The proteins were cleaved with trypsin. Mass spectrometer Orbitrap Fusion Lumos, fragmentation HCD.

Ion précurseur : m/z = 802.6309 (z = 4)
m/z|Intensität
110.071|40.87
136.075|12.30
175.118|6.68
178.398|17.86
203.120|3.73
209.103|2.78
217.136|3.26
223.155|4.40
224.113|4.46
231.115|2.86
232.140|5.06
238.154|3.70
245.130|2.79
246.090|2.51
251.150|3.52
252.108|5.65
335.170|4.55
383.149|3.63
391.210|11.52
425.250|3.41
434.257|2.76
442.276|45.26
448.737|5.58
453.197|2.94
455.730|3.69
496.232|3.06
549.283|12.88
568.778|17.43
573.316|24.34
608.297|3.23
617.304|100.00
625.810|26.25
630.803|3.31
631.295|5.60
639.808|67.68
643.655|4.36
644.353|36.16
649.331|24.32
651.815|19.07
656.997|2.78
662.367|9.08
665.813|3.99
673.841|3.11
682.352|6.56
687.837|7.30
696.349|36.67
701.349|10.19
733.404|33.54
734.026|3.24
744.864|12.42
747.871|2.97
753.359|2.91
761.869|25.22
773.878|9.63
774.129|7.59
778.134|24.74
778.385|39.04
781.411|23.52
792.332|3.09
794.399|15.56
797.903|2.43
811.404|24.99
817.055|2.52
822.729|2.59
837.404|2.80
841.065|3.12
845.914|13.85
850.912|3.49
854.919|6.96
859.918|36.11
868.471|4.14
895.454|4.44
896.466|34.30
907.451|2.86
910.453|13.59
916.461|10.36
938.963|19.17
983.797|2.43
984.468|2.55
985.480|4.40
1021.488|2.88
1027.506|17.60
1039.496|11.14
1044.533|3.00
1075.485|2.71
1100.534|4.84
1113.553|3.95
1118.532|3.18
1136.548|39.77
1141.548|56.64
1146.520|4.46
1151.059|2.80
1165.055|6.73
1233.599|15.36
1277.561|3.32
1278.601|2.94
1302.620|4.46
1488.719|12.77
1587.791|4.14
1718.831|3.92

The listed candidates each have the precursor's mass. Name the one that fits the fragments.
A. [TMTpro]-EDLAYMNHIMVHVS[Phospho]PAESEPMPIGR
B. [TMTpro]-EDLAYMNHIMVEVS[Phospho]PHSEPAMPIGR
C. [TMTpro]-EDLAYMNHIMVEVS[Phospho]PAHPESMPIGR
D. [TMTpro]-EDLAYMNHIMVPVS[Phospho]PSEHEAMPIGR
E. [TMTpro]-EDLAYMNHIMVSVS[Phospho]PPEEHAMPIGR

Answer: E, [TMTpro]-EDLAYMNHIMVSVS[Phospho]PPEEHAMPIGR. How many b and y ions does each candidate match? 16 for A, 17 for B, 16 for C, 22 for D and 27 for E.

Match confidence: confident, 99%
Fragment assignments: {"110.071": "Imm-H", "136.075": "Imm-Y", "175.118": "y1+", "203.120": "int MV-CO", "209.103": "int HA", "217.136": "int IM-CO", "223.155": "int HI-CO", "224.113": "int NH-CO", "231.115": "int MV", "232.140": "y2+", "245.130": "int IM", "246.090": "int MN", "251.150": "int HI", "252.108": "int NH", "383.149": "int MNH", "391.210": "y7++", "425.250": "y4-NH3+", "434.257": "b1+", "442.276": "y4+", "453.197": "int PPEE", "455.730": "y8++", "496.232": "int MNHI", "549.283": "b2+", "568.778": "y10++", "573.316": "y5+", "608.297": "y11-H2O++", "617.304": "y11++", "630.803": "b8-H2O++", "631.295": "b8-NH3++", "639.808": "b8++", "644.353": "y6+", "651.815": "y12-H3PO4++", "662.367": "b3+", "687.837": "b9-NH3++", "696.349": "b9++", "701.349": "y13-H3PO4++", "733.404": "b4+", "744.864": "y14-H3PO4++", "753.359": "b10-NH3++", "761.869": "b10++", "778.134": "precursor-H3PO4++++", "778.385": "precursor-H3PO4++++ isotope", "781.411": "y7+", "794.399": "y15-H3PO4++", "811.404": "b11++", "845.914": "b12-H2O++", "854.919": "b12++", "859.918": "y16-H3PO4++", "868.471": "a5+", "895.454": "b13-H2O++", "896.466": "b5+", "910.453": "y8+", "916.461": "y17-H3PO4++", "938.963": "b14-H3PO4++", "1021.488": "y9-H2O+", "1027.506": "b6+", "1039.496": "y9+", "1100.534": "b17-H3PO4++", "1113.553": "a7+", "1118.532": "y10-H2O+", "1136.548": "y10+", "1141.548": "b7+", "1165.055": "b18-H3PO4++", "1233.599": "y11+", "1278.601": "b8+", "1302.620": "y12-H3PO4+", "1488.719": "y14-H3PO4+", "1587.791": "y15-H3PO4+", "1718.831": "y16-H3PO4+"}